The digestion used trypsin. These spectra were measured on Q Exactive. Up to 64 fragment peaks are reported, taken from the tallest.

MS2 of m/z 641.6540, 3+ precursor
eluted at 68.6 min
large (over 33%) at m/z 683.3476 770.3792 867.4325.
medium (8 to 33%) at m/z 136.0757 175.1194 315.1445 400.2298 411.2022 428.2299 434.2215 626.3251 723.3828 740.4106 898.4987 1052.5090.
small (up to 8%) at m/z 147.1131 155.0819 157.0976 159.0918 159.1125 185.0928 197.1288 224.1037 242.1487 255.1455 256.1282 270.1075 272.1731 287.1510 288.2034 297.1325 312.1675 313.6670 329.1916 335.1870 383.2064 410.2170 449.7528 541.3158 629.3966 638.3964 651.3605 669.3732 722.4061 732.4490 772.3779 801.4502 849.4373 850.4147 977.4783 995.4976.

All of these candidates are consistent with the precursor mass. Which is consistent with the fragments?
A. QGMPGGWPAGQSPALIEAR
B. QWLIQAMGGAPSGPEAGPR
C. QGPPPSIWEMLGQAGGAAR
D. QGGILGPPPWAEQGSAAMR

QWLIQAMGGAPSGPEAGPR (B).

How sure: high, 99%
Annotated peaks: 155.0819 [internal-GP], 157.0976 [internal-PS-CO], 159.0918 [imm W], 175.1194 [y1+], 185.0928 [internal-PS], 242.1487 [internal-IQ], 255.1455 [y2-NH3+], 256.1282 [internal-APS], 272.1731 [y2+], 287.1510 [a2+], 297.1325 [b2-H2O+], 312.1675 [y3-NH3+], 313.6670 [y6++], 315.1445 [b2+], 329.1916 [y3+], 383.2064 [y4-NH3+], 400.2298 [y4+], 410.2170 [b3-H2O+], 411.2022 [b3-NH3+], 428.2299 [b3+], 434.2215 [y9++], 541.3158 [b4+], 626.3251 [y6+], 651.3605 [b5-H2O+], 669.3732 [b5+], 683.3476 [y7+], 722.4061 [b6-H2O+], 723.3828 [b6-NH3+], 740.4106 [b6+], 770.3792 [y8+], 850.4147 [y9-NH3+], 867.4325 [y9+], 977.4783 [y11-H2O+], 995.4976 [y11+], 1052.5090 [y12+]